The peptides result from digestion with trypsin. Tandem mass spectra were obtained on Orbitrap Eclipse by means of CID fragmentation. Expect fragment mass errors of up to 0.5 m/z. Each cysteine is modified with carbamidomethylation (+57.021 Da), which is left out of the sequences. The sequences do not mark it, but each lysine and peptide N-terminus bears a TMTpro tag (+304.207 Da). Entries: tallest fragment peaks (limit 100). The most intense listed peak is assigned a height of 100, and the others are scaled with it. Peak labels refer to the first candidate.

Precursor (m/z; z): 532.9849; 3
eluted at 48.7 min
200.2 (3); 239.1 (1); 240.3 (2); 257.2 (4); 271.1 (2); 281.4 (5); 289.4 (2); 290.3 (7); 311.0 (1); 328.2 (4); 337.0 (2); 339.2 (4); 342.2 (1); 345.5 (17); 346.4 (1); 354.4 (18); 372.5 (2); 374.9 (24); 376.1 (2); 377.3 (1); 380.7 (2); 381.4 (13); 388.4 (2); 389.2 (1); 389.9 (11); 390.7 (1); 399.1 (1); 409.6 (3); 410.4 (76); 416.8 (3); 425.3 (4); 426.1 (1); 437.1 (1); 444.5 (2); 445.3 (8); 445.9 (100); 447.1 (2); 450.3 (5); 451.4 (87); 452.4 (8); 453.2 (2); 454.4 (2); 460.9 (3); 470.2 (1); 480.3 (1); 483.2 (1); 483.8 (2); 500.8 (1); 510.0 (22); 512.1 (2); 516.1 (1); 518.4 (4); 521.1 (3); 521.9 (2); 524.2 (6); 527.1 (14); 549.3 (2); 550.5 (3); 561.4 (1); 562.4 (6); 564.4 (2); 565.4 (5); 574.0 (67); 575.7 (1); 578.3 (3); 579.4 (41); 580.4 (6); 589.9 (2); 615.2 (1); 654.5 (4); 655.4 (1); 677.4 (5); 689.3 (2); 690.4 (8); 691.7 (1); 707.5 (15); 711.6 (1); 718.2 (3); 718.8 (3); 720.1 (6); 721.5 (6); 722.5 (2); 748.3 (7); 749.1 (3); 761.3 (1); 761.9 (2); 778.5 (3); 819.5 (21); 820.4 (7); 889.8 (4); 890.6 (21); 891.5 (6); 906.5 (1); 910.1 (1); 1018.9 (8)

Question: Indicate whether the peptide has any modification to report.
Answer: No.

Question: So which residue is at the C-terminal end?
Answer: K (lysine).

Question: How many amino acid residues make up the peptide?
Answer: The peptide has 9 residues.

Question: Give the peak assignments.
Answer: 451.4 y1 +K | 579.4 y2 +Q | 290.3 y2^2 | 707.5 y3 +Q | 354.4 y3^2 | 778.5 y4 +A | 389.9 y4^2 | 425.3 y5^2 +A | 460.9 y6^2 +A | 549.3 b2 +MI | 677.4 b3 +Q | 374.9 b4^2 +A | 819.5 b5 +A | 410.4 b5^2 | 890.6 b6 +A | 445.9 b6^2 | 510.0 b7^2 +Q | 574.0 b8^2 +Q | 562.4 y2-17 | 690.4 y3-17 | 381.4 y4-17^2 | 527.1 parent-18^3 | 452.4 y1 M+1 | 580.4 y2 M+1 | 820.4 b5 M+1 | 891.5 b6 M+1

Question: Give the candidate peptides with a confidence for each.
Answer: MIQAAAQQK (high, 99%)

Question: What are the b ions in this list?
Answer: b2, b3, b4, b5, b6, b7 and b8.